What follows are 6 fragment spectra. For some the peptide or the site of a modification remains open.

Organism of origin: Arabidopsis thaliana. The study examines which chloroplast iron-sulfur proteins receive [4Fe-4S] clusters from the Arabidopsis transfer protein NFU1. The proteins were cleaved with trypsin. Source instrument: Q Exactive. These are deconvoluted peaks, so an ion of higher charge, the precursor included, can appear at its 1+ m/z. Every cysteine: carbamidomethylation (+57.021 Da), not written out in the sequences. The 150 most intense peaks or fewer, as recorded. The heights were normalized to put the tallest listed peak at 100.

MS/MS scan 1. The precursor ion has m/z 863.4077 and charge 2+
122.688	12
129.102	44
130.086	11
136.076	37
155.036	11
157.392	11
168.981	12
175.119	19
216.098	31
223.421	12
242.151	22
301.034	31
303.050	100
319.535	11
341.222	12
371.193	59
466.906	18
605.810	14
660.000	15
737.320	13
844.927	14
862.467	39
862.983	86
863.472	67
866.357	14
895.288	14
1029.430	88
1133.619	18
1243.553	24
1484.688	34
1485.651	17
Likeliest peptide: IQELNVYEFNEGDR
Match probability: 0.90
Formula: C75H112N20O27
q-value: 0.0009
Peak assignments: [(175.12, "y1"), (737.32, "y6"), (866.36, "y7"), (1029.43, "y8"), (1484.69, "y12"), (242.15, "b2"), (371.19, "b3"), (136.08, "imm. Y")]

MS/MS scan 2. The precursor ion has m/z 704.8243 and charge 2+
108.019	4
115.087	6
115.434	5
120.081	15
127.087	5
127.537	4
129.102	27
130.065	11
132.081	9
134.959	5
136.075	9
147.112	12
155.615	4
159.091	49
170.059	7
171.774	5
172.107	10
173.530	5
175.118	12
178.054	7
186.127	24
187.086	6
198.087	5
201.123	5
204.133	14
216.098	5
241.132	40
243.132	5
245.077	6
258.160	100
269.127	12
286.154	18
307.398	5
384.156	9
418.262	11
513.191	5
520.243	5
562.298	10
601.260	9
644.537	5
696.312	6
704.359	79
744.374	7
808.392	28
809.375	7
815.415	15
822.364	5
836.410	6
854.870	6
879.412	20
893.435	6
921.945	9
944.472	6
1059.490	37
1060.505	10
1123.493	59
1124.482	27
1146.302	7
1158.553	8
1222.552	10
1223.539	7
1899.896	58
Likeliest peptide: WVDEAGGM[Oxidation]ETLGK
Match probability: 0.99
Formula: C60H93N15O22S
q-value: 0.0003
Peak assignments: [(147.11, "y1"), (204.13, "y2"), (418.26, "y4"), (808.39, "y8"), (879.41, "y9"), (1123.49, "y11"), (1222.55, "y12"), (286.15, "b2"), (601.26, "b5"), (129.10, "y1-H2O"), (815.42, "y9-CH4SO"), (1059.49, "y11-CH4SO"), (1158.55, "y12-CH4SO"), (258.16, "a2"), (696.31, "p-NH3^2"), (159.09, "imm. W")]

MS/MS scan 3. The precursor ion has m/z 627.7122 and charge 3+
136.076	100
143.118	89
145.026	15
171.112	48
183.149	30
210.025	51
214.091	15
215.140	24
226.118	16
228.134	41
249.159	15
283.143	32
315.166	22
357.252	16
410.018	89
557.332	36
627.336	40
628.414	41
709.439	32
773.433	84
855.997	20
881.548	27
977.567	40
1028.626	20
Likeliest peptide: AVGVNSIVLFPKVPEALK
Match probability: 0.90
Formula: C89H149N21O23
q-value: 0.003
Peak assignments: [(557.33, "y5"), (881.55, "y8"), (1028.63, "y9"), (856.00, "y16^2"), (171.11, "b2"), (228.13, "b3"), (143.12, "a2"), (315.17, "int(NSI)")]

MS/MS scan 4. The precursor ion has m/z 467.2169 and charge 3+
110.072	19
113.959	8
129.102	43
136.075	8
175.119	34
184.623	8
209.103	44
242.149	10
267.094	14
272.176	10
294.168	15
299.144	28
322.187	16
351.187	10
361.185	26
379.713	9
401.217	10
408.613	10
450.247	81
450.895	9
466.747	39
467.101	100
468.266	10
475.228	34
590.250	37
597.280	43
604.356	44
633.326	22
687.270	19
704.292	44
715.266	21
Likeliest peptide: AHIQM[Oxidation]VNDNGER
Match probability: 0.99
Formula: C55H90N20O21S
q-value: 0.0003
From protein: 12S seed storage protein CRB (CRB, P15456)
Organism: Arabidopsis thaliana
Peak assignments: [(175.12, "y1"), (361.19, "y3"), (475.23, "y4"), (590.25, "y5"), (704.29, "y6"), (209.10, "b2"), (322.19, "b3"), (450.25, "b4"), (597.28, "b5"), (299.14, "b5^2"), (687.27, "y6-NH3"), (242.15, "int(IQ)"), (110.07, "imm. H")]

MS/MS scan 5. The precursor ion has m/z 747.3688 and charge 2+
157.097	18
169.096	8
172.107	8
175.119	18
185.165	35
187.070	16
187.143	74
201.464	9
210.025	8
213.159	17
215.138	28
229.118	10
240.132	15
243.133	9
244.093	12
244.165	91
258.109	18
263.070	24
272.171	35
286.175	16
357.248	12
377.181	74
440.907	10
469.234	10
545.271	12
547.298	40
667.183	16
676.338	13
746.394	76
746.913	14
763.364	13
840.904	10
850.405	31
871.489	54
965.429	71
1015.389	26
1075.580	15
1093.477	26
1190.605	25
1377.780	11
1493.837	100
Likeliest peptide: GVM[Oxidation]DGFGGADLTIPK
Match probability: 0.90
Formula: C65H104N16O22S
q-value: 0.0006
Peak assignments: [(244.17, "y2"), (357.25, "y3"), (871.49, "y9"), (1075.58, "y11"), (1190.61, "y12"), (157.10, "b2"), (240.13, "b3-CH4SO"), (244.09, "int(GAD)")]

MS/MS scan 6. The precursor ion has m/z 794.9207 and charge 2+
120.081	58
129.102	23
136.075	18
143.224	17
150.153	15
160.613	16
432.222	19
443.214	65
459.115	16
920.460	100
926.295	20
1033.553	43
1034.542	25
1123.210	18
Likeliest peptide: IVDDLLSSVQWTGR
Match probability: 0.60
Peak assignments: [(920.46, "y8"), (1033.55, "y9"), (443.21, "b4")]